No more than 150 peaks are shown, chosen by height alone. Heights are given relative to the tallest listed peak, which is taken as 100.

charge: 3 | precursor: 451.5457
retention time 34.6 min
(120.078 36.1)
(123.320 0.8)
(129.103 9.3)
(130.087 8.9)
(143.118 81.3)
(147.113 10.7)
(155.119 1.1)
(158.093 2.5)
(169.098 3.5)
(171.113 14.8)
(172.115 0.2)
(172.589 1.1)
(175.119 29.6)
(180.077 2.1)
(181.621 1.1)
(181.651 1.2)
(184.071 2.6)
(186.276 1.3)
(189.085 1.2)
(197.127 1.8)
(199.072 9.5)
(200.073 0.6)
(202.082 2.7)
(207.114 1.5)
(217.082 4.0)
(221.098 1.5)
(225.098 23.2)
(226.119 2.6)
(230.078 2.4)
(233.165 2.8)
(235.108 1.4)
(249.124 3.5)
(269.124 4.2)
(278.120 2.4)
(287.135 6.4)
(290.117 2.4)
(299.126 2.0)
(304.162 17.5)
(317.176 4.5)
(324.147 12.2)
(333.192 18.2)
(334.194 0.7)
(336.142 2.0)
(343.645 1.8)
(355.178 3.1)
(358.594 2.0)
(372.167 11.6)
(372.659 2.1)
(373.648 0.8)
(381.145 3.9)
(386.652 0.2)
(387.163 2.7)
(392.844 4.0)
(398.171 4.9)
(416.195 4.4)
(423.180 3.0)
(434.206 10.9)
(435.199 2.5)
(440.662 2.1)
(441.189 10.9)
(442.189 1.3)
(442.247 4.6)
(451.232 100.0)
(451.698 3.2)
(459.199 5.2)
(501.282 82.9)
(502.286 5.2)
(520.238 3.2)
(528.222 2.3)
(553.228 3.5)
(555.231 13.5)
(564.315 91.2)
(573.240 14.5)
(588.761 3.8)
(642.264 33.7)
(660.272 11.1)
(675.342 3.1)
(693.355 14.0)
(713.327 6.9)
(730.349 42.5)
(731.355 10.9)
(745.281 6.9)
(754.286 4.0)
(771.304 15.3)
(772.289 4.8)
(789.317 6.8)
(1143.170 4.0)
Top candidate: HSFSNSEIFER (high)
Chemical formula: C59H85N17O20; Precursor mass error: -0.3 ppm; Backbone bonds with an ion: 9 of 10; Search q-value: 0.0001; Protein match: Merozoite surface protein P38 (PFS38, Q8I423); Protein positions: 311-321; Protein's organism: Plasmodium falciparum; Precursor neutral mass: 1351.615 Da; Residues the ladder does not order: H1-S2
Peak labels: 120.078 (immonium F); 158.093 (y1-NH3); 175.119 (y1); 184.071 (int SN-H2O); 189.085 (int SE-CO); 199.072 (int SE-H2O); 200.073 (int SE-H2O isotope); 202.082 (int SN); 207.114 (int SF-CO); 217.082 (int SE); 221.098 (b4-H2O 2+); 225.098 (b2); 226.119 (y3 2+); 235.108 (int SF); 278.120 (b5-H2O 2+); 287.135 (y2-NH3); 304.162 (y2); 372.167 (b3); 386.652 (b7-NH3 2+); 434.206 (y3-NH3); 441.189 (b4-H2O); 442.189 (b4-H2O isotope); 459.199 (b4); 555.231 (b5-H2O); 564.315 (y4); 573.240 (b5); 642.264 (b6-H2O); 660.272 (b6); 675.342 (y5-H2O); 693.355 (y5); 771.304 (b7-H2O); 772.289 (b7-NH3); 789.317 (b7)

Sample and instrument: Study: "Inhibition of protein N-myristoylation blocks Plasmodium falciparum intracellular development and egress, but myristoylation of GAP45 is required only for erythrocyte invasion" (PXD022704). Organism: Plasmodium falciparum 3D7. The study tests how inhibiting N-myristoyltransferase with IMP-1002 during schizogony affects protein myristoylation in synchronized blood-stage Plasmodium falciparum. Parasites were metabolically labelled with the myristic acid analogue YnMyr for 11 hours (34 to 45 hours post-invasion) in the presence of IMP-1002 or DMSO. Labelled proteins were click-tagged, enriched on neutravidin and quantified label-free, with 3 biological replicates each injected 3 times. Recorded for this sample: strain: 3D7; material: schizont-stage parasites (saponin-lysed infected erythrocytes); treatment: vehicle (DMSO); time: 11 hours labelling, 34 to 45 hours post-invasion; medium: RPMI 1640 with Albumax II; extract: YnMyr-labelled proteins, neutravidin enriched. Enzyme used for proteolysis: trypsin. The mass spectrometer was Q Exactive.